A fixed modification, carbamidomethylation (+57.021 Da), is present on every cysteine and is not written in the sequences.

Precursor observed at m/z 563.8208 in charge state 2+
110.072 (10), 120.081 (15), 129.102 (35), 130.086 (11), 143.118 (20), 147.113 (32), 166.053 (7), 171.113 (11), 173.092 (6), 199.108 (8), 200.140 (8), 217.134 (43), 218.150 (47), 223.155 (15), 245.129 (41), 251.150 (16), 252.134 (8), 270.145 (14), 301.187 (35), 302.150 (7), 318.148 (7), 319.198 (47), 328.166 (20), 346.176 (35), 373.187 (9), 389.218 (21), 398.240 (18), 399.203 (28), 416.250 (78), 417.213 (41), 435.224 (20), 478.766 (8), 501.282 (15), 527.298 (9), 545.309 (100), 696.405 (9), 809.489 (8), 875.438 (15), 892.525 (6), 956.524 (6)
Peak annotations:
m/z 147.113: y(1)+ +K
m/z 696.405: y(6)+
m/z 809.489: y(7)+ +L
m/z 956.524: y(8)+ +M[Oxidation]
m/z 478.766: y(8)++
m/z 171.113: b(2)+ +AV
m/z 318.148: b(3)+ +M[Oxidation]
m/z 129.102: y(1)-H2O+
m/z 130.086: y(1)-NH3+
m/z 892.525: y(8)-CH4SO+
m/z 143.118: a(2)+
m/z 110.072: H immonium
Rank 1: AVM[Oxidation]LAHDLIK [probable, 90%]
Elemental formula: C50H87N13O14S
Share of listed intensity explained: 18%
Backbone bonds with an ion: 4 of 9
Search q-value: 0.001
Precursor neutral mass: 1125.627 Da
Residues the ladder does not order: A1-V2, A5-I9

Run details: Derived from Legionella pneumophila. Peptides were generated by digestion with trypsin. Setup: Q Exactive, HCD.